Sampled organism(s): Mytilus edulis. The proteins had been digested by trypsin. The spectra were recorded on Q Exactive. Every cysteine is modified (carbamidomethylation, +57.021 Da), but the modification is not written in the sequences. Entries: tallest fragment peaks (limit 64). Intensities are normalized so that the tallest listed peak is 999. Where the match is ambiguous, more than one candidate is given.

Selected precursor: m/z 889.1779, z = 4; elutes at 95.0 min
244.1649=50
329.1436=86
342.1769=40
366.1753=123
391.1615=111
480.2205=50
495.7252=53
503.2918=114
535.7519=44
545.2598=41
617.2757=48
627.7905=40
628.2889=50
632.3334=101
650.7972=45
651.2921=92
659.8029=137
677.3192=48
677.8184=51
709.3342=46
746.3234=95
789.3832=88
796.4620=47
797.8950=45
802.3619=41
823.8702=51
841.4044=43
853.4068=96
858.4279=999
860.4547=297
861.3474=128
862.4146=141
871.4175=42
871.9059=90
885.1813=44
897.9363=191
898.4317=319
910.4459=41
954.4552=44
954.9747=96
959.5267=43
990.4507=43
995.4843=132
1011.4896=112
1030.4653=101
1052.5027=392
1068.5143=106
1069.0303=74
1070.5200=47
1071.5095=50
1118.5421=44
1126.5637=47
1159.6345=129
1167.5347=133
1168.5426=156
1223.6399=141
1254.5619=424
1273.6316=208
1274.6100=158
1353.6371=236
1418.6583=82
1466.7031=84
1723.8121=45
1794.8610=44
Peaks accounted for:
  858.4279 y_7
  1254.5619 y_11
  1052.5027 y_9
  898.4317 y_16^2+ M+1
  1353.6371 y_12
  897.9363 y_16^2+
  1274.6100 y_23-NH3^2+
  1168.5426 y_10 M+1
  862.4146 y_15^2+
  659.8029 b_11^2+
  1167.5347 y_10
  995.4843 y_8
  861.3474 b_7
  366.1753 b_3
  503.2918 y_4
  1011.4896 y_18^2+
  632.3334 y_5
  853.4068 y_15-H2O^2+
  746.3234 b_6
  651.2921 b_11-NH3^2+
  871.9059 b_15-NH3^2+
  789.3832 y_14-NH3^2+
  329.1436 internal VN(+0.98)N
  1466.7031 y_13
  677.8184 y_12^2+ M+1
  823.8702 b_14^2+
  480.2205 b_4
  628.2889 y_11^2+ M+1
  617.2757 b_5
  677.3192 y_12^2+
  709.3342 b_12^2+
  650.7972 b_11-H2O^2+
  1723.8121 y_15
  797.8950 y_14^2+
  535.7519 b_9-H2O^2+
  1794.8610 y_16
  1118.5421 y_20^2+
  841.4044 y_7-NH3
  871.4175 b_15-H2O^2+
  627.7905 y_11^2+
Best hit: DLHNHEDKVTEVN(+0.98)NLAEQLVSDGHPEENTIR [tentative]; DLHNHEDKVTEVNNLAEQLVSDGHPEENTIR at M+1 [speculative]; DLHNHEDKVTEVNN(+0.98)LAEQLVSDGHPEENTIR [speculative]
Protein match: SPTA (MEDL_68691, A0A8S3VPY6) | Taxon: Mytilus edulis